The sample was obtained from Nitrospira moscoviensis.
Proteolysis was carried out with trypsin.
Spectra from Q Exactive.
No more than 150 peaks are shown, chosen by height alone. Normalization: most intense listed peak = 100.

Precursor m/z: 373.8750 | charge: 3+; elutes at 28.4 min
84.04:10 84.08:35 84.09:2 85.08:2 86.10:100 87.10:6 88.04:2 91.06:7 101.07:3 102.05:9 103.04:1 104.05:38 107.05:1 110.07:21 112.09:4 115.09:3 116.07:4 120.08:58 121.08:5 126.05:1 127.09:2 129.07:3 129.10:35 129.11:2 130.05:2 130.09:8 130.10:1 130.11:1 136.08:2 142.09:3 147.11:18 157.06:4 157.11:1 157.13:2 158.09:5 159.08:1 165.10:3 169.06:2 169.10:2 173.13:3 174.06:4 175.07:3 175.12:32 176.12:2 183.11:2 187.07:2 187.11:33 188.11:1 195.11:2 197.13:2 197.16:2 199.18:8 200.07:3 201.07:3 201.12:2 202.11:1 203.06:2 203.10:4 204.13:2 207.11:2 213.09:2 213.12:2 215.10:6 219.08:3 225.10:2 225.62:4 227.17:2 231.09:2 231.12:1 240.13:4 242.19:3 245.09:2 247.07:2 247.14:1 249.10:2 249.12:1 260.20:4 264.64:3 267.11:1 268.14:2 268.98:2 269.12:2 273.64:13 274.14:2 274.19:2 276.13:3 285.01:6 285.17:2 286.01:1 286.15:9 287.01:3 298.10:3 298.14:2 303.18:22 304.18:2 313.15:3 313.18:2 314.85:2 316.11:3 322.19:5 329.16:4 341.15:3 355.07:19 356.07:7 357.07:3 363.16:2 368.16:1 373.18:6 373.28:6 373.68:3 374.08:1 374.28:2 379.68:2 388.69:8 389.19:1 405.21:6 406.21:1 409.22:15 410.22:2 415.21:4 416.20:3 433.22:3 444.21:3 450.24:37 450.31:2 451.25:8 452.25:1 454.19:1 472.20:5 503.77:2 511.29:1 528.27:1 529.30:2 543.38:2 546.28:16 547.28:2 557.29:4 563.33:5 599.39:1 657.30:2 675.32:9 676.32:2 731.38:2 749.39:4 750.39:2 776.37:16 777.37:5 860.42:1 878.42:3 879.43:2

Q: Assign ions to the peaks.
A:
84.04,E-18 immonium
84.08,K-17 immonium
85.08,K-17 immonium 13C
86.10,L/I immonium
87.10,L/I immonium 13C
101.07,Q immonium
102.05,E immonium
112.09,R-17 immonium
120.08,F immonium
121.08,F immonium 13C
129.11,R immonium
157.11,y1-18
158.09,y1-17
175.12,y1
176.12,y1 13C
225.62,y3^2+
242.19,b2
285.17,y2-18
286.15,y2-17
298.10,internal-EGE-18
303.18,y2
304.18,y2 13C
316.11,internal-EGE
409.22,b7^2+
433.22,y3-17
444.21,internal-KEGE
450.24,y3
451.25,y3 13C
452.25,y3 13C2
503.77,y8^2+
529.30,a5
557.29,b5
563.33,y4
731.38,y6-18
749.39,y6
860.42,y7-18
878.42,y7
879.43,y7 13C

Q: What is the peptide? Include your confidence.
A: IKEGEIFQR
Match confidence: confident

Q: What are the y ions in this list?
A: y1, y2, y3, y4, y6, y7 and y8.

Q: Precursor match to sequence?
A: That is an error of -4.7 ppm, since the calculated m/z is 373.8767.